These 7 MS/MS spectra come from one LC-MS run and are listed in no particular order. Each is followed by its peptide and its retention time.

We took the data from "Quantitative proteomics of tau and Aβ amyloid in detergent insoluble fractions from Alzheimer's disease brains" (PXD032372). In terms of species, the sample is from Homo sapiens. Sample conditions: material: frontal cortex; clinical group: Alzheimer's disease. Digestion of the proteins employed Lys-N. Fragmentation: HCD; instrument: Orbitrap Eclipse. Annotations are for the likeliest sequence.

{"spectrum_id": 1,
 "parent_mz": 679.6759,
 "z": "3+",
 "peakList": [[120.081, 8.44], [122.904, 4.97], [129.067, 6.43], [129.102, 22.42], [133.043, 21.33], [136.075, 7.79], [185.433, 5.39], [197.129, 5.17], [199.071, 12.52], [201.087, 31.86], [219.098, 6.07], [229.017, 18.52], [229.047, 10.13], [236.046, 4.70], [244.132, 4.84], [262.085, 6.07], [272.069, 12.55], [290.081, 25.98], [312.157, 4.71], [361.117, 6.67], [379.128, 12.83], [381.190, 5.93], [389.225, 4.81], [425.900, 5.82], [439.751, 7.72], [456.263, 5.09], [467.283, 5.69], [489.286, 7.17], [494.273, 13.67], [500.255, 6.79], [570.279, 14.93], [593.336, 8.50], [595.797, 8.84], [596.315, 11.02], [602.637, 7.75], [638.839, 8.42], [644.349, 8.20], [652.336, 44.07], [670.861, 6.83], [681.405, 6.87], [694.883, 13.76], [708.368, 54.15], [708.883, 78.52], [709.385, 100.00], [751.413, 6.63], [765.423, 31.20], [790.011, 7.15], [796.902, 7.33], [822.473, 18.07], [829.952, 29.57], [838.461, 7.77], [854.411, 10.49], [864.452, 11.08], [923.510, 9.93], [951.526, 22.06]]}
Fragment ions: 219.098 -> y2, 379.128 -> y3, 244.132 -> b2, 381.190 -> b3, 494.273 -> b4, 593.336 -> b5, 708.368 -> b6, 595.797 -> b10(2+), 652.336 -> b11(2+), 708.883 -> b12(2+), 765.423 -> b13(2+), 829.952 -> b14(2+), 201.087 -> y2-H2O, 361.117 -> y3-H2O, 262.085 -> int(EC[Carbamidomethyl]-CO), 272.069 -> int(EC[Carbamidomethyl]-H2O), 290.081 -> int(EC[Carbamidomethyl]), 312.157 -> int(VDP), 596.315 -> int(PRDNI), 133.043 -> imm C(cam), 709.385 -> b12(2+)+i
Call: KDHIVDPRDNILIEC[Carbamidomethyl]EA, probability 0.99
RT: 62.2 min

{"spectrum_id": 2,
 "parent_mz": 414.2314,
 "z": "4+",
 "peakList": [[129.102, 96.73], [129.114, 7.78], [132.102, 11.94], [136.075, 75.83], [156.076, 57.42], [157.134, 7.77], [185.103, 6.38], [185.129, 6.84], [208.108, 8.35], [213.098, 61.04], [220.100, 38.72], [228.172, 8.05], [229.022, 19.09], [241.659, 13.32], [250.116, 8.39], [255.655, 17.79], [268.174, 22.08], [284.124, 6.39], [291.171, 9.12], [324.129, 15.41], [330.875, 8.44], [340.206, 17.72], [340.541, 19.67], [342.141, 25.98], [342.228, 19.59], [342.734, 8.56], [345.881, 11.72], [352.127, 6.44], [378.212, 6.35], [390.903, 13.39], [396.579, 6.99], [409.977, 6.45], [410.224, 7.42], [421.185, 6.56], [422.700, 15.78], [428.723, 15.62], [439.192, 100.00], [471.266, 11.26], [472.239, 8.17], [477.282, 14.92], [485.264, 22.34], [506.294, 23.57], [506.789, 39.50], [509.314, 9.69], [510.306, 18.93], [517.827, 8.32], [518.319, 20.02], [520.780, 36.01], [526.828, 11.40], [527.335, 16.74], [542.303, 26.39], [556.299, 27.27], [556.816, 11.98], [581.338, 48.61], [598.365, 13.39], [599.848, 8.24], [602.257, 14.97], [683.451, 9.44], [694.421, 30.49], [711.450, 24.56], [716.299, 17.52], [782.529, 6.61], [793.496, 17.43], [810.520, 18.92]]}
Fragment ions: 156.076 -> y1, 213.098 -> y2, 342.141 -> y3, 439.192 -> y4, 220.100 -> y4(2+), 602.257 -> y5, 716.299 -> y6, 422.700 -> y7(2+), 472.239 -> y8(2+), 527.335 -> b4, 598.365 -> b5, 711.450 -> b6, 810.520 -> b7, 526.828 -> b9(2+), 324.129 -> y3-H2O, 421.185 -> y4-H2O, 268.174 -> b2-NH3, 509.314 -> b4-H2O, 510.306 -> b4-NH3, 255.655 -> b4-NH3(2+), 581.338 -> b5-NH3, 291.171 -> b5-NH3(2+), 694.421 -> b6-NH3, 793.496 -> b7-NH3, 517.827 -> b9-H2O(2+), 518.319 -> b9-NH3(2+), 599.848 -> b10-NH3(2+), 683.451 -> a6, 782.529 -> a7, 409.977 -> parent-NH3(4+), 157.134 -> int(AI-CO), 185.129 -> int(AI), 228.172 -> int(VK), 284.124 -> int(PEG), 129.114 -> imm R, 136.075 -> imm Y, 410.224 -> parent-NH3(4+)+i
Call: KRIEAIVKNYPEGH, probability 0.99
RT: 30.4 min

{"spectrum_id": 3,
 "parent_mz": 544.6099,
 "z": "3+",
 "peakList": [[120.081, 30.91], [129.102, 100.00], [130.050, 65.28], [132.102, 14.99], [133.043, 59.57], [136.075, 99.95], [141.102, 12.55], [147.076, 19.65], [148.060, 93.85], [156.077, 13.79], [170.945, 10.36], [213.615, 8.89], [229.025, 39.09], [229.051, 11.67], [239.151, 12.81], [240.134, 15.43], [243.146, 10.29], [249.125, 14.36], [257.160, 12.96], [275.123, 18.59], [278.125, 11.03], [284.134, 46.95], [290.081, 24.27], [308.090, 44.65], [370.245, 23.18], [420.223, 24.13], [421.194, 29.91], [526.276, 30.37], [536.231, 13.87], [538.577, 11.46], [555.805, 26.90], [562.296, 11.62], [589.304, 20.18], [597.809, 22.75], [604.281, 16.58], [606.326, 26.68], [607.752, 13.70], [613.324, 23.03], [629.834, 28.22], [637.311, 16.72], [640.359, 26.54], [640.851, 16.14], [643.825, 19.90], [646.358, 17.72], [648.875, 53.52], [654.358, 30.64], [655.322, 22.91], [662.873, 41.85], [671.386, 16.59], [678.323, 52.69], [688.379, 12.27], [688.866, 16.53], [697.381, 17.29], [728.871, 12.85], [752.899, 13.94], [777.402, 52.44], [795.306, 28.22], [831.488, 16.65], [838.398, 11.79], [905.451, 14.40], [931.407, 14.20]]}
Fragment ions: 148.060 -> y1, 308.090 -> y2, 678.323 -> y5, 777.402 -> y6, 905.451 -> y7, 257.160 -> b2, 370.245 -> b3, 613.324 -> b5, 555.805 -> b9(2+), 606.326 -> b10(2+), 662.873 -> b11(2+), 130.050 -> y1-H2O, 290.081 -> y2-H2O, 239.151 -> b2-H2O, 240.134 -> b2-NH3, 120.081 -> b2-H2O(2+), 838.398 -> b7-NH3, 597.809 -> b10-NH3(2+), 654.358 -> b11-NH3(2+), 133.043 -> imm C(cam)
Call: KQLNENQVRTLC[Carbamidomethyl]E, probability 0.99
RT: 33.6 min

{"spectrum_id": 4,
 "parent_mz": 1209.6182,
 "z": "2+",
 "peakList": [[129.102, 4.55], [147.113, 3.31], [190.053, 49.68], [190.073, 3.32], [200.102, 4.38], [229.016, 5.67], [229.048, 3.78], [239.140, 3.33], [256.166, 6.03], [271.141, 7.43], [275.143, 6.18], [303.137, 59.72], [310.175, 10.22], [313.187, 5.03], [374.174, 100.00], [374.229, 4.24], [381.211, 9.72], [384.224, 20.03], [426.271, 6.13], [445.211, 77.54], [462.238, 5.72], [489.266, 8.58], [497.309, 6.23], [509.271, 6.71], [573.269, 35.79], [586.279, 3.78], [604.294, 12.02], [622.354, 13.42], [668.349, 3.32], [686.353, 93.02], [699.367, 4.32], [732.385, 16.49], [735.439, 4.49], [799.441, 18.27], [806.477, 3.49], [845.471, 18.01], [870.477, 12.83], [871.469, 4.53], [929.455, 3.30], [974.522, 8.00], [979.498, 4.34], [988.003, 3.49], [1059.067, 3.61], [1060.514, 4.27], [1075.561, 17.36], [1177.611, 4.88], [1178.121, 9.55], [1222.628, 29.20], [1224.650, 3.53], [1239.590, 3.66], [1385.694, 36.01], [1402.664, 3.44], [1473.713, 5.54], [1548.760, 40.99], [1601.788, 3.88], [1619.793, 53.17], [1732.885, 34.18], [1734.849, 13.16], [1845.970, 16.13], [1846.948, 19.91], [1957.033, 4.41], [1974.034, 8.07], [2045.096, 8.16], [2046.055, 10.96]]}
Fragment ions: 147.113 -> y1, 489.266 -> y4, 604.294 -> y5, 732.385 -> y6, 845.471 -> y7, 974.522 -> y8, 1075.561 -> y9, 1222.628 -> y10, 1385.694 -> y11, 1548.760 -> y12, 1619.793 -> y13, 1732.885 -> y14, 1845.970 -> y15, 1974.034 -> y16, 190.053 -> b1, 303.137 -> b2, 374.174 -> b3, 445.211 -> b4, 573.269 -> b5, 686.353 -> b6, 799.441 -> b7, 870.477 -> b8, 129.102 -> y1-H2O, 586.279 -> y5-H2O, 1601.788 -> y13-H2O, 239.140 -> b2-CH4SO, 310.175 -> b3-CH4SO, 381.211 -> b4-CH4SO, 509.271 -> b5-CH4SO, 622.354 -> b6-CH4SO, 668.349 -> b6-H2O, 735.439 -> b7-CH4SO, 806.477 -> b8-CH4SO, 275.143 -> a2, 1177.611 -> parent-CH4SO(2+), 200.102 -> int(AQ), 256.166 -> int(IAA), 271.141 -> int(AAQ), 313.187 -> int(AQL), 384.224 -> int(IAAQ), 426.271 -> int(AQLL), 1178.121 -> parent-CH4SO(2+)+i
Call: [Acetyl]-M[Oxidation]IAAQLLAYYFTELKDDQVK, probability 0.99
RT: 110.0 min

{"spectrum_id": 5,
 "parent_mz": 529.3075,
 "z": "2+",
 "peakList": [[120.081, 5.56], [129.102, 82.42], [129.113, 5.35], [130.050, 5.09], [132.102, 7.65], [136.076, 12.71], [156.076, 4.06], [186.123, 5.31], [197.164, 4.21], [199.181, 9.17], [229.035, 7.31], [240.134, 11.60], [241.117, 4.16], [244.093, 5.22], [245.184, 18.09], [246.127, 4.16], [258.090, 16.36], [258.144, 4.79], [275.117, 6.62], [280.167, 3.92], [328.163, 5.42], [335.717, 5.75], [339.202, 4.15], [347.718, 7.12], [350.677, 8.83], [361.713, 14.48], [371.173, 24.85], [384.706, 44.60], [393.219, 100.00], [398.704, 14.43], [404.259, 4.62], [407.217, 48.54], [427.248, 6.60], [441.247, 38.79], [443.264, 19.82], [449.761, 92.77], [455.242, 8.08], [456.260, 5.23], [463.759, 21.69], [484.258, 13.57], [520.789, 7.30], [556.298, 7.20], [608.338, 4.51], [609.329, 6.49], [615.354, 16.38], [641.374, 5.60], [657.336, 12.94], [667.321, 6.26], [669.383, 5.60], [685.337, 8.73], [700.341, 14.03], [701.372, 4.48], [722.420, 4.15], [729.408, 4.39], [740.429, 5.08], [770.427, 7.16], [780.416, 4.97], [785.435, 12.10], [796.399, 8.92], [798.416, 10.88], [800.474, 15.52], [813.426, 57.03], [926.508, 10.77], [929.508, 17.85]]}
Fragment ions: 132.102 -> y1, 245.184 -> y2, 615.354 -> y5, 800.474 -> y7, 929.508 -> y8, 258.144 -> b2, 443.264 -> b4, 700.341 -> b6, 350.677 -> b6(2+), 813.426 -> b7, 407.217 -> b7(2+), 926.508 -> b8, 463.759 -> b8(2+), 456.260 -> y8-H2O(2+), 240.134 -> b2-H2O, 241.117 -> b2-NH3, 796.399 -> b7-NH3, 398.704 -> b7-NH3(2+), 455.242 -> b8-NH3(2+), 785.435 -> a7, 520.789 -> parent-NH3(2+), 371.173 -> int(PC[Carbamidomethyl]I), 484.258 -> int(PC[Carbamidomethyl]II)
Call: KEGKPC[Carbamidomethyl]III, probability 0.99
RT: 40.6 min

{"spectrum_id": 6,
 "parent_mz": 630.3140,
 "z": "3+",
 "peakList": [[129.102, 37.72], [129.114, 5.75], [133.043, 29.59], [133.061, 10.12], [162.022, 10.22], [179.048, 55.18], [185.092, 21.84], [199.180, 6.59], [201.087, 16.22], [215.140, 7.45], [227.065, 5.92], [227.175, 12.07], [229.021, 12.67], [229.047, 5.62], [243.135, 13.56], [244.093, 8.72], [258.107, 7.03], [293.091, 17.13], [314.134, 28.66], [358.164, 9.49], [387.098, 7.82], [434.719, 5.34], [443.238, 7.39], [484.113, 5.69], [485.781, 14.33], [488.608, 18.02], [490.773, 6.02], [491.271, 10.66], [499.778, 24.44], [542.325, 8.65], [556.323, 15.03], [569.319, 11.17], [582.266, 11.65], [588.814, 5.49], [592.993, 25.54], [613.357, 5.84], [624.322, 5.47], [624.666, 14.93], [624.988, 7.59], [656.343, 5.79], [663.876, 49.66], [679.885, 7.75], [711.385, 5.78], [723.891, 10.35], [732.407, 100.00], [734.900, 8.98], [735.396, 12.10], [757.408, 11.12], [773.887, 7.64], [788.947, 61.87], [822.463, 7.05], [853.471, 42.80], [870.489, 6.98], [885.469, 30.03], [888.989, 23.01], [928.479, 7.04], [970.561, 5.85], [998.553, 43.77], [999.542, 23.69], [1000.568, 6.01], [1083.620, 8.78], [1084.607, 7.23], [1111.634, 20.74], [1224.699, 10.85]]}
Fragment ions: 179.048 -> y1, 293.091 -> y2, 129.102 -> b2(2+), 757.408 -> b6, 885.469 -> b7, 443.238 -> b7(2+), 998.553 -> b8, 499.778 -> b8(2+), 1111.634 -> b9, 556.323 -> b9(2+), 734.900 -> b12(2+), 434.719 -> b7-NH3(2+), 490.773 -> b8-H2O(2+), 491.271 -> b8-NH3(2+), 970.561 -> a8, 358.164 -> int(LED), 133.043 -> imm C(cam), 735.396 -> b12(2+)+i
Call: KKLEEEQIILEDQNC[Carbamidomethyl], probability 0.99
RT: 53.0 min

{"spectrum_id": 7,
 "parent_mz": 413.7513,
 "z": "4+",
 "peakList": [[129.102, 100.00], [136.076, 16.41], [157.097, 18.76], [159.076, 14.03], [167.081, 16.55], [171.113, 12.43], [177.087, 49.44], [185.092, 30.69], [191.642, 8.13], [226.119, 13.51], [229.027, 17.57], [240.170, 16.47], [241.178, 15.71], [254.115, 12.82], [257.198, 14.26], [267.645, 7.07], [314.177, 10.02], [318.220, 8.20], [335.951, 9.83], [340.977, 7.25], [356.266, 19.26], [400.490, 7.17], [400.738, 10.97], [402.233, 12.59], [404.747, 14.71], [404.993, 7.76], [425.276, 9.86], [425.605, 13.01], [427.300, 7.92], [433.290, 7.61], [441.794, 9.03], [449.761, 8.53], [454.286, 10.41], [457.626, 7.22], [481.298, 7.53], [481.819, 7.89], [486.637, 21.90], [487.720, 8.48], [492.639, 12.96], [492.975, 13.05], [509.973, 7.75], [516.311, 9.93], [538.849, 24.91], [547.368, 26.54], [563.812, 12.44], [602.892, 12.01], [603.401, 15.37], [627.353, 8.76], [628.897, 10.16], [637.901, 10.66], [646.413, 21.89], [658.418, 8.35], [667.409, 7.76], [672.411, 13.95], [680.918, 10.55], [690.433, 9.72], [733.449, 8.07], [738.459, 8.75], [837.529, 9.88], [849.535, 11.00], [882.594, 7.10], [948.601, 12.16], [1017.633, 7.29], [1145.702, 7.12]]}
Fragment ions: 177.087 -> y2, 563.812 -> y11(2+), 257.198 -> b2, 129.102 -> b2(2+), 356.266 -> b3, 427.300 -> b4, 882.594 -> b8, 441.794 -> b8(2+), 538.849 -> b10(2+), 602.892 -> b11(2+), 646.413 -> b12(2+), 738.459 -> b14(2+), 492.639 -> b14(3+), 159.076 -> y2-H2O, 240.170 -> b2-NH3, 433.290 -> b8-NH3(2+), 481.819 -> b9-NH3(2+), 637.901 -> b12-NH3(2+), 492.975 -> b14(3+)+i
Call: KKVAVVRTPPKSPSSA, probability 0.99
RT: 21.2 min